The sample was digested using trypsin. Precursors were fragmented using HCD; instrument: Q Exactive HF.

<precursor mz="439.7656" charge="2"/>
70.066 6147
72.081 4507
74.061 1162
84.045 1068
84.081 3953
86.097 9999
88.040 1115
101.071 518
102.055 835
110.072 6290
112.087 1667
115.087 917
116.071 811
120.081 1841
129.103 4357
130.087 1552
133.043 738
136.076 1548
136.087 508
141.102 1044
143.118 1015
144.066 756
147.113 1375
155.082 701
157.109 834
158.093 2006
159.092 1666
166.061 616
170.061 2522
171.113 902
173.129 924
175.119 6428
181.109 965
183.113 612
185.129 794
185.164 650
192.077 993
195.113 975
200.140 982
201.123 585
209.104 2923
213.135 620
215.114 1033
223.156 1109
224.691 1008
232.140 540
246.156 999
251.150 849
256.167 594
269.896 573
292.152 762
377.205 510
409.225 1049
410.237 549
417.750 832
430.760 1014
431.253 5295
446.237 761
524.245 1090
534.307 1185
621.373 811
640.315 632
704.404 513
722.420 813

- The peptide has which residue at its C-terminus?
  Arginine, symbol R.

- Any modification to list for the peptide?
  Negative.

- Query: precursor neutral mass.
  Multiplying (m/z − 1.00728) by 2 gives a neutral mass of 877.517 Da.

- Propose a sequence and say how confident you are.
  RTYLIGR
P(correct): 0.99

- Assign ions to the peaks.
  74.06	imm(T)
86.10	imm(L/I)
112.09	imm(R-NH3)
136.08	imm(Y)
157.11	y1-H2O
158.09	y1-NH3
175.12	y1
215.11	y2-NH3
232.14	y2
430.76	prec-H2O++
431.25	prec-NH3++
534.31	b4
621.37	y5
704.40	b6
722.42	y6

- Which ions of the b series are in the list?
  b4 and b6.